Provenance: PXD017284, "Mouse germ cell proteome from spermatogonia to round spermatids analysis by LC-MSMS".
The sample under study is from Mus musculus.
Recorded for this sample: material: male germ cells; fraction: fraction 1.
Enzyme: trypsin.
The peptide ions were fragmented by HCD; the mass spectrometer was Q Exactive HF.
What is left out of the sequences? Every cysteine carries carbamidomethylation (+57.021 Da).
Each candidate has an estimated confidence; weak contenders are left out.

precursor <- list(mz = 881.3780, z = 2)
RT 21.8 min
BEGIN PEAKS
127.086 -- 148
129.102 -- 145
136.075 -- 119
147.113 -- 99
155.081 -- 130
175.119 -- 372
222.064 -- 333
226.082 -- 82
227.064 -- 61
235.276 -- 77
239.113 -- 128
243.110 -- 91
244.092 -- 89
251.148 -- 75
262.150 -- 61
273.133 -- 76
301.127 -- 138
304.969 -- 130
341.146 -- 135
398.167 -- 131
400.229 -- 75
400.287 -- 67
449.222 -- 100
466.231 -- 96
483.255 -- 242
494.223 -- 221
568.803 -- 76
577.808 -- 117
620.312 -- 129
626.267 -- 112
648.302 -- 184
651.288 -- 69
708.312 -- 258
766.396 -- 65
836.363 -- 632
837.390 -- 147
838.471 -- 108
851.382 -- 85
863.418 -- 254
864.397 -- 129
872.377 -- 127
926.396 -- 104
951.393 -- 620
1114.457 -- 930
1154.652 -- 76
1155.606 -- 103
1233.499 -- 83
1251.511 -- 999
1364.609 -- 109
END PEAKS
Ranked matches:
- GPENLHYDQGCQTSR: confident, 99%
Modified residues: only the fixed ones | Monoisotopic mass: 1760.7536 Da | Precursor mass error: -6.9 ppm | Protein match: Zinc finger MYM-type protein 2 (Zmym2, Q9CU65) | Protein positions: 812-826 | Residues whose order the peaks leave open: G1-P2, E3-N4, C11-T13
Ion assignments:
127.086	a2
136.075	immonium Y
155.081	b2
175.119	y1
226.082	int EN-H2O
244.092	int EN
251.148	int LH
262.150	y2
273.133	int HY-CO
301.127	int HY
341.146	int PEN
398.167	b4
494.223	b5-NH3
620.312	a6
626.267	y10 2+
648.302	b6
651.288	y5
708.312	y6
836.363	y7
872.377	precursor-H2O 2+
926.396	b8
951.393	y8
1114.457	y9
1233.499	y10-H2O
1251.511	y10
1364.609	y11